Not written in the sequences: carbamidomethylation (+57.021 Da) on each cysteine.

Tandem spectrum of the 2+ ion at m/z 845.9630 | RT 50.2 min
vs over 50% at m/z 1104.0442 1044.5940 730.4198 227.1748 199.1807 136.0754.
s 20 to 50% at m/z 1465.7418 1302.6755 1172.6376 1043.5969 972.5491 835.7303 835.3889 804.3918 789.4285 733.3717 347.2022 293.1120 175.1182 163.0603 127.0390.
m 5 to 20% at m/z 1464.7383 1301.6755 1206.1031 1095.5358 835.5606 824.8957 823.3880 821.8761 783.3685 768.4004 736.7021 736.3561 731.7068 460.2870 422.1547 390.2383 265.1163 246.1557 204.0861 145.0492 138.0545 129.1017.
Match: LLYEEAK[+114.0429]GNVLTAR - 99%
Mods: a diglycine remnant of ubiquitin on K7
Monoisotopic mass: 1689.9050 Da
Protein's organism: Mus musculus
Observed mass: 1689.911 Da
Peak annotations: 730.4198 is y7 | 227.1748 is b2 | 199.1807 is a2 | 136.0754 is immonium Y | 1044.5940 is y9 isotope | 1172.6376 is y10 | 789.4285 is y13++ | 1043.5969 is y9 | 347.2022 is y3 | 972.5491 is y8 | 293.1120 is YE internal | 175.1182 is y1 | 1301.6755 is y11 | 460.2870 is y4 | 390.2383 is b3 | 1464.7383 is y12 | 246.1557 is y2 | 422.1547 is YEE internal | 265.1163 is YE-CO internal

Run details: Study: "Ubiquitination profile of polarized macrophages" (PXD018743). organism=Mus musculus. Sample details: material: macrophages; treatment: interleukin-4; extract: K-ε-GG ubiquitin remnant peptide enrichment. The peptides result from digestion with trypsin. MS2 spectra: HCD, acquired on Q Exactive.